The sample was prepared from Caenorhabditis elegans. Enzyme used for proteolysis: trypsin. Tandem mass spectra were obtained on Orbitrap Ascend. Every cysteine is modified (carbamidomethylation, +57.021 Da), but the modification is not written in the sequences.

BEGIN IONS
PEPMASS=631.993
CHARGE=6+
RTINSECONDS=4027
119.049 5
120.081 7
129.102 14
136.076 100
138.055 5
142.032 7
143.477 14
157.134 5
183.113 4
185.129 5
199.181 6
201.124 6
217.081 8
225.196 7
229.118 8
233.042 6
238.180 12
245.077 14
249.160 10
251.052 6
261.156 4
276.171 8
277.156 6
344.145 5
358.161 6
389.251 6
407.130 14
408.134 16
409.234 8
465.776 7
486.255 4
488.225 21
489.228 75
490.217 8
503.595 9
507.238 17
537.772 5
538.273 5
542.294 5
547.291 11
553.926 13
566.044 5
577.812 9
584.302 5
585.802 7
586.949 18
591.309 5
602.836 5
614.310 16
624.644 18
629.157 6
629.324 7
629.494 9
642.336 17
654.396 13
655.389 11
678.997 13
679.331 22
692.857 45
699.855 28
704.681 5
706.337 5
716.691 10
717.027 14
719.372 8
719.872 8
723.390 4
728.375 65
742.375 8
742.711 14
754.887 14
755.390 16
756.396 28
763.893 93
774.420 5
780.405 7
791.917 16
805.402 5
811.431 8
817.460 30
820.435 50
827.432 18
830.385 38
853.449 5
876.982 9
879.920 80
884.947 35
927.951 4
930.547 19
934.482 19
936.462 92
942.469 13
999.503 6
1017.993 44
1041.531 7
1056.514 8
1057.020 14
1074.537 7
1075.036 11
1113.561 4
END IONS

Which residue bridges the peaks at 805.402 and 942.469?
Gap: 137.067 | Match: histidine (H) | Residue mass: 137.059

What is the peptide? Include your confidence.
1) AM[Oxidation]NGVTEKDRPSVEEVIYLLAATELVHVDSDKNK: firm, 99%

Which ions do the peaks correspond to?
y2 261.156
y3 389.251
y5 591.309
y6 706.337
y7 805.402
y8 942.469
y9 1041.531
y10^2 577.812
y11^2 642.336
y12^2 692.857
y13^2 728.375
y14^2 763.893
y15^2 820.435
y15^3 547.291
y16^2 876.982
b15^2 830.385
b15^3 553.926
b16^2 879.920
b16^3 586.949
b17^2 936.462
b17^3 624.644
b18^2 1017.993
b18^3 678.997
b19^2 1074.537
b19^3 716.691
y1-H2O 129.102
y13-H2O^2 719.372
y14-H2O^2 754.887
y15-H2O^2 811.431
b17-NH3^2 927.951
precursor-NH3^6 629.157
internal-LA-CO 157.134
internal-VT-H2O 183.113
internal-LA 185.129
internal-VT 201.124
internal-VE 229.118
internal-IY-CO 249.160
internal-IY 277.156
internal-VEE 358.161
immonium Y 136.076
precursor-NH3^6 iso1 629.324
precursor-NH3^6 iso2 629.494
b18^3 iso1 679.331
b19^3 iso1 717.027
y13-H2O^2 iso1 719.872
y14-H2O^2 iso1 755.390
b19^2 iso1 1075.036